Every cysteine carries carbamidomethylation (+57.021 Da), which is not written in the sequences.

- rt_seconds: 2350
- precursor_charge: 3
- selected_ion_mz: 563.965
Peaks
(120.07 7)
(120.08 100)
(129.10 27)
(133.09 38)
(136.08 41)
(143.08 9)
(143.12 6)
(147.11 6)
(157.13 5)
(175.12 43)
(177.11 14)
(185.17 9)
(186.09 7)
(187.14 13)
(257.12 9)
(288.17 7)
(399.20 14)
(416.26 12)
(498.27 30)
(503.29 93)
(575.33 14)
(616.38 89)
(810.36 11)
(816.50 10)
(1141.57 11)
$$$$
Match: AAQQVSDSSSLLSQLR
Confidence: 99%
Modifications: none
Formula: C69H120N22O27
Bond coverage: 8 of 15
From protein: Laminin subunit beta-3 (Lamb3, Q61087)
Protein's organism: Mus musculus
Precursor neutral mass: 1688.873 Da
Peaks accounted for: 143.08 is b2+, 175.12 is y1+, 257.12 is internal QQ, 399.20 is b4+, 416.26 is y3+, 498.27 is b5+, 503.29 is y4+, 616.38 is y5+, 816.50 is y7+

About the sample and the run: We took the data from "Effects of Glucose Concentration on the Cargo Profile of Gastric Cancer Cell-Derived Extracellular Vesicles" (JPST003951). The origin of the sample is Mus musculus. EVs isolated from conditioned media of GAN-KP cells; proteins analysed by LC-MS/MS on a Q Exactive and searched against SwissProt Mus musculus. Proteins were subjected to digestion with trypsin. MS instrument: Q Exactive.